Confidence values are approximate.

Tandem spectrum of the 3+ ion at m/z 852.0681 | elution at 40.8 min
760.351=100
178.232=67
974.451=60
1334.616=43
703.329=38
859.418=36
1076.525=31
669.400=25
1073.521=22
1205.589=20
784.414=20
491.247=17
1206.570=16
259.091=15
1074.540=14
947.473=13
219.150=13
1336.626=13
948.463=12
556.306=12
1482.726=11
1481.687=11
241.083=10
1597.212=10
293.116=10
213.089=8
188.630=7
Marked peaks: 491.25 [y4] | 703.33 [y6] | 760.35 [y7] | 859.42 [y8] | 974.45 [y9] | 1073.52 [y10] | 556.31 [b5] | 669.40 [b6] | 784.41 [b7] | 947.47 [b8] | 1076.53 [b9] | 1205.59 [b10] | 1334.62 [b11] | 1481.69 [b12] | 213.09 [internal PD] | 241.08 [internal EE-H2O] | 259.09 [internal EE] | 293.12 [internal YE]
Top hit: KQVEAIDYEEEFVDVGPDSQEK (confidence 99%)
Modified residues: none; Chemical formula: C111H168N26O43; Mass error: +2.6 ppm; Cleavages seen: 13 of 21; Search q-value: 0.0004; Source protein: Uncharacterized protein (I4F81_010066, A0ACC3CC76); Position in protein: 77-98; Precursor neutral mass: 2553.182 Da; Residues whose order the peaks leave open: K1-A5, P17-D18, S19-K22

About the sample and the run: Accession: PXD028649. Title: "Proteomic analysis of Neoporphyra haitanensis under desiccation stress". The sample is from Pyropia haitanensis. Experimental condition: material: thalli; treatment: desiccation to 5% relative water content. Proteins were digested with trypsin. Fragmentation: HCD; instrument: Orbitrap Fusion Lumos.